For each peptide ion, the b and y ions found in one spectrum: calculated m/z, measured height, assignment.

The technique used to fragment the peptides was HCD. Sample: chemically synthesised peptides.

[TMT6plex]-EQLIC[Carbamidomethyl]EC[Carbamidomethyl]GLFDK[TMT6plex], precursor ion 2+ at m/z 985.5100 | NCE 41
359.213 58 b1
376.276 62 y1
487.271 100 b2
491.303 15 y2
600.355 61 b3
638.371 15 y3
713.440 25 b4
751.455 4 y4
808.477 9 y5
873.470 9 b5
968.507 6 y6
1002.513 6 b6
1097.550 3 y7
1162.543 4 b7
1219.565 5 b8
1257.581 5 y8
1332.649 1 b9
1370.665 2 y9
1594.744 1 b11

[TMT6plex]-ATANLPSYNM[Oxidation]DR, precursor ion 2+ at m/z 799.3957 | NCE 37
175.119 81 y1
290.146 14 y2
301.207 47 b1
402.255 32 b2
473.292 27 b3
587.335 100 b4
700.419 83 b5
797.472 2 b6
801.320 1 y6
884.504 12 b7
898.372 8 y7
1011.456 1 y8
1047.567 5 b8
1125.499 2 y9
1161.610 5 b9
1196.536 1 y10
1297.584 2 y11

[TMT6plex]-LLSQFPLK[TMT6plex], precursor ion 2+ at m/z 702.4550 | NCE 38
343.254 67 b1
376.276 48 y1
456.338 38 b2
489.360 4 y2
543.370 23 b3
586.413 100 y3
671.429 43 b4
733.481 28 y4
818.497 34 b5
861.540 6 y5
915.550 1 b6
948.572 21 y6
1028.634 5 b7
1061.656 15 y7

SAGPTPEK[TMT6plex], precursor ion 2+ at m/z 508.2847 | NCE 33
159.076 4 b2
216.098 4 b3
352.213 4 y4(2+)
376.276 13 y1
400.739 10 y5(2+)
414.198 6 b5
429.250 6 y6(2+)
505.318 9 y2
602.371 100 y3
703.419 8 y4
800.472 3 y5
857.493 2 y6

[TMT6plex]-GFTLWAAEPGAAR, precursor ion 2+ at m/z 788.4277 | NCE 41
175.119 42 y1
246.156 4 y2
287.192 26 b1
317.193 4 y3
374.215 4 y4
434.260 25 b2
471.267 100 y5
535.308 46 b3
600.310 4 y6
648.392 54 b4
671.347 9 y7
742.384 14 y8
834.471 25 b5
905.508 25 b6
928.464 16 y9
976.545 12 b7
1041.548 9 y10
1105.588 7 b8
1142.595 6 y11
1259.662 1 b10
1289.664 2 y12

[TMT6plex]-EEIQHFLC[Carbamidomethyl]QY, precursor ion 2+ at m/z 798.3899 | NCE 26
182.081 1 y1
310.140 14 y2
359.213 3 b1
433.732 43 b5(2+)
470.170 39 y3
488.255 7 b2
507.266 64 b6(2+)
563.808 62 b7(2+)
583.254 12 y4
601.339 12 b3
643.824 85 b8(2+)
707.853 100 b9(2+)
729.398 52 b4
730.323 6 y5
866.457 61 b5
995.440 3 y7
1013.525 56 b6
1108.524 3 y8
1126.609 60 b7
1237.567 2 y9
1286.640 11 b8

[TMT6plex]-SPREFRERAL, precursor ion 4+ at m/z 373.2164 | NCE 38
132.102 13 y1
203.139 4 y2
285.682 43 b3(2+)
317.202 100 b1
334.861 9 b6(3+)
350.203 30 b4(2+)
359.240 10 y3
377.875 10 b7(3+)
391.888 8 y9(3+)
396.230 32 y6(2+)
423.737 11 b5(2+)
429.909 3 b8(3+)
460.751 18 y7(2+)
488.283 15 y4
566.309 22 b7(2+)

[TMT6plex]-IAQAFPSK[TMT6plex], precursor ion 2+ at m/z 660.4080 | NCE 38
343.254 42 b1
376.276 30 y1
414.291 31 b2
463.308 6 y2
542.350 42 b3
560.361 100 y3
613.387 45 b4
707.429 30 y4
760.456 37 b5
778.466 20 y5
906.525 7 y6
944.540 2 b7
977.562 24 y7

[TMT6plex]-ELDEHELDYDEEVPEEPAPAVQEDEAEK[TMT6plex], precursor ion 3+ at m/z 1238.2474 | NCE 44
359.213 20 b1
376.276 30 y1
427.216 48 b5(2+)
472.297 11 b2
491.738 51 b6(2+)
505.318 13 y2
548.280 8 b7(2+)
576.355 14 y3
587.324 90 b3
605.793 40 b8(2+)
705.398 17 y4
716.366 100 b4
744.838 10 b10(2+)
820.425 10 y5
853.425 26 b5
949.468 8 y6
982.468 22 b6
1077.526 8 y7
1095.552 5 b7
1176.595 6 y8
1210.579 13 b8
1344.684 10 y10
1488.669 5 b10
1512.774 3 y12

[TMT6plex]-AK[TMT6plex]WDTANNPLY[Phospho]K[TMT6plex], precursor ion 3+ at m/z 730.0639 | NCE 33
301.207 3 b1
329.736 4 b2(2+)
366.698 4 y3(2+)
376.276 22 y1
415.225 78 y4(2+)
422.776 5 b3(2+)
472.246 5 y5(2+)
480.289 84 b4(2+)
530.813 15 b5(2+)
566.332 17 b6(2+)
619.305 27 y2
623.353 46 b7(2+)
658.465 2 b2
680.375 100 b8(2+)
728.901 8 b9(2+)
732.389 13 y3
785.443 9 b10(2+)
829.442 56 y4
906.958 3 b11(2+)
943.485 7 y5
944.492 4 y11(2+)
959.571 5 b4
1057.528 3 y6
1060.619 2 b5
1128.565 1 y7
1131.656 3 b6
1229.613 6 y8
1245.699 4 b7
1359.742 7 b8

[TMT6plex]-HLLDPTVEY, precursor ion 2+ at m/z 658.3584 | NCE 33
182.081 14 y1
311.124 4 y2
354.716 31 b4(2+)
367.229 11 b1
403.242 15 b5(2+)
410.192 2 y3
453.766 31 b6(2+)
480.313 21 b2
503.300 3 b7(2+)
567.821 3 b8(2+)
593.397 31 b3
708.424 100 b4
805.477 2 b5
906.525 23 b6
1005.593 12 b7
1134.636 4 b8